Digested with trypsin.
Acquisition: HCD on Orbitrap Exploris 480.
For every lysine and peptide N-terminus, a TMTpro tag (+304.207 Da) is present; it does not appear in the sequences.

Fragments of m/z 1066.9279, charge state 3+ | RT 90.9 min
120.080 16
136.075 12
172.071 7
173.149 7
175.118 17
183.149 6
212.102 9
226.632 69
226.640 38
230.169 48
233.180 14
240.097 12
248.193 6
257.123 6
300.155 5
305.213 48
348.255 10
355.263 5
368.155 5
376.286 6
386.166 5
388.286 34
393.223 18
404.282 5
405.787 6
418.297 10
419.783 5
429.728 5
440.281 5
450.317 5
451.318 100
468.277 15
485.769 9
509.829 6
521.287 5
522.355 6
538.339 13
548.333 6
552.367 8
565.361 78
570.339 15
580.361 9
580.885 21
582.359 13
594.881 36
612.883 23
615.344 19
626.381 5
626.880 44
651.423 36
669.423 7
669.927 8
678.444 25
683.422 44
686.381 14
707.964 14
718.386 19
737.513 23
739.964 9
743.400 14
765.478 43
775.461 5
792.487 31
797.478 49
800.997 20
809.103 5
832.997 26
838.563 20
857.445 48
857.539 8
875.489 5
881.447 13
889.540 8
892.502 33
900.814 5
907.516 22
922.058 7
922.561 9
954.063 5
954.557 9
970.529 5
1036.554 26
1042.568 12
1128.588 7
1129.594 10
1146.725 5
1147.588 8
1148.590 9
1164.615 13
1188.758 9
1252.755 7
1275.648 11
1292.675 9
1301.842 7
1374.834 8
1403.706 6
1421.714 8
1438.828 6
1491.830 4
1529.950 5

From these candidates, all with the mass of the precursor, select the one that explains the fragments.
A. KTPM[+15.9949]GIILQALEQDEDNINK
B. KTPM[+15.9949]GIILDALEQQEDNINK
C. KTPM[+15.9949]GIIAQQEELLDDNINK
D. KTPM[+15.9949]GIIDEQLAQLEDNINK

B; KTPM[+15.9949]GIILDALEQQEDNINK.

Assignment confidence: 0.99
Fragment assignments:
* 451.318 = y1
* 565.361 = y2
* 797.478 = b9++
* 305.213 = tag ion
* 626.880 = b6++
* 683.422 = b7++
* 792.487 = y4
* 1036.554 = y6
* 832.997 = b10++
* 678.444 = y3
* 737.513 = b1
* 907.516 = y5
* 838.563 = b2
* 570.339 = b5++
* 1164.615 = y7
* 1275.648 = y8-NH3
* 739.964 = b8++
* 1148.590 = y7-NH3 13C
* 954.557 = b12++ 13C
* 1188.758 = b6-CH4SO
* 1292.675 = y8
* 889.540 = b11++
* 1147.588 = y7-NH3
* 1421.714 = y9
* 1252.755 = b6
* 1301.842 = b7-CH4SO
* 1403.706 = y9-H2O
* 548.333 = y2-NH3
* 300.155 = int(LDA)
* 1529.950 = b9-CH4SO
* 954.063 = b12++
* 775.461 = y4-NH3
* 419.783 = b2++
* 386.166 = int(EQQ)
* 368.155 = int(EQQ-H2O)